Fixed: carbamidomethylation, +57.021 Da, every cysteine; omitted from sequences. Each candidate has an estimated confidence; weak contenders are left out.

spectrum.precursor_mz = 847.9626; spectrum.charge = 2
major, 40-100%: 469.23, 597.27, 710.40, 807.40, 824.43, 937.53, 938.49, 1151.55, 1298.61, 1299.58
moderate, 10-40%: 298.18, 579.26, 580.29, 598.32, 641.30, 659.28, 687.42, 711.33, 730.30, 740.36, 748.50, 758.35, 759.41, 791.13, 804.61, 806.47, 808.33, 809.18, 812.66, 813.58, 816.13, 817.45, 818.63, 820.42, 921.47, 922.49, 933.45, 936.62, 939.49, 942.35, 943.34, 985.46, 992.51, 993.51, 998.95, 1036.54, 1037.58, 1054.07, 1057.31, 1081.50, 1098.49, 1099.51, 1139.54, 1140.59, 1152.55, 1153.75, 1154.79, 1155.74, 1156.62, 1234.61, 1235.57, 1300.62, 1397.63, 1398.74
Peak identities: 298.18 [b_3] | 469.23 [y_4] | 579.26 [y_5-H2O] | 580.29 [y_5-NH3] | 597.27 [y_5] | 598.32 [y_5 isotope] | 659.28 [b_6] | 710.40 [y_6] | 711.33 [y_6 isotope] | 730.30 [a_7] | 740.36 [b_7-H2O] | 758.35 [b_7] | 759.41 [b_7 isotope] | 804.61 [y_14^2+] | 807.40 [y_7-NH3] | 808.33 [y_7-NH3 isotope] | 824.43 [y_7] | 937.53 [y_8] | 938.49 [y_8 isotope] | 985.46 [b_9] | 1036.54 [y_9] | 1037.58 [y_9 isotope] | 1081.50 [b_10-NH3] | 1098.49 [b_10] | 1099.51 [b_10 isotope] | 1151.55 [y_10] | 1152.55 [y_10 isotope] | 1298.61 [y_11] | 1299.58 [y_11 isotope] | 1397.63 [y_12] | 1398.74 [y_12 isotope]
Top candidate: SPLVM(ox)DVLNIQGVQR(+10)
Confidence in the match: 99%
PTMs: oxidation on M5 and a heavy SILAC label on R15; Mass error: +2.7 ppm; Species: Homo sapiens; Observed mass: 1693.911 Da

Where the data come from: Sampled organism(s): Homo sapiens. The enzyme used for digestion was trypsin. The mass spectrometer used was LTQ Orbitrap Velos, with CID as the fragmentation method. Fragment masses are of low resolution, good to about 0.5 m/z.